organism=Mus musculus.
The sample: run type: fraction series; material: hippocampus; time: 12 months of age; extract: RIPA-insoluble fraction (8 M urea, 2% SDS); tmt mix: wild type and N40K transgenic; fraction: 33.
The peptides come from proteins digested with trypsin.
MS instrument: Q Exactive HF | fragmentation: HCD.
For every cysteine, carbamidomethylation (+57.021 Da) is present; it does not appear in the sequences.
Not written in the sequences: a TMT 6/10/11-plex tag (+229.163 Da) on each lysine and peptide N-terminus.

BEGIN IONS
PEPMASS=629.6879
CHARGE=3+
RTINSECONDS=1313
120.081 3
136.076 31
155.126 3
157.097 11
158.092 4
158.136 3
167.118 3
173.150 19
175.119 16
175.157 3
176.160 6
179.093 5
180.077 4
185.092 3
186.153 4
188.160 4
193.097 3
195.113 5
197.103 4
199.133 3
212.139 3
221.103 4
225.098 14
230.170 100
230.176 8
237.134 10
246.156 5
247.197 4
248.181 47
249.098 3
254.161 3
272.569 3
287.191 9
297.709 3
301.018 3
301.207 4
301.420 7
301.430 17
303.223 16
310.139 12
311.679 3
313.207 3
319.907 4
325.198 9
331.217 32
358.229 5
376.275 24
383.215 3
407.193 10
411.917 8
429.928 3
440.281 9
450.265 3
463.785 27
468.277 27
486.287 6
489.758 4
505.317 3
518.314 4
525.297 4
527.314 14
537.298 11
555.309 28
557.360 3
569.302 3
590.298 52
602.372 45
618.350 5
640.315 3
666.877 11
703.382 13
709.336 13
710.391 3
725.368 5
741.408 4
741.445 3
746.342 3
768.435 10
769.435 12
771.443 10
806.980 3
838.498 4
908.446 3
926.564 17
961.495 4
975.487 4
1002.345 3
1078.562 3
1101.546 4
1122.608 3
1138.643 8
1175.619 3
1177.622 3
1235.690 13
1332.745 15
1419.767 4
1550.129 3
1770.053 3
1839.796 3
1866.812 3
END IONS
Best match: THSPPPDAPRPEK
Probability correct: 0.99
Not ruled out: n/a
PTMs: only the fixed ones
Elemental formula: C78[13C]8H137N21[15N]2O24
Calculated mass: 1886.0416 Da
Intensity explained: 48%
Bonds covered: 9 of 12
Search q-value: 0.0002
Protein: Glutamate receptor ionotropic, NMDA 2D (Grin2d, Q03391)
Species: Mus musculus
Stretches of unproven order: P6-D7, A8-R10
Marked peaks: whole tag (230.170) | a1 (303.223) | internal PPD (310.139) | internal APR (325.198) | b1 (331.217) | y1 (376.275) | internal PPPD (407.193) | a2 (440.281) | b2-18 (450.265) | y6^2+ (463.785) | b2 (468.277) | y2 (505.317) | a3 (527.314) | b3-18 (537.298) | b3 (555.309) | y3 (602.372) | y9^2+ (618.350) | y10^2+ (666.877) | y11^2+ (710.391) | y4-17 (741.445) | y5-17 (838.498) | y6 (926.564) | b7 (961.495) | y8 (1138.643) | y9 (1235.690) | y10 (1332.745) | y11 (1419.767)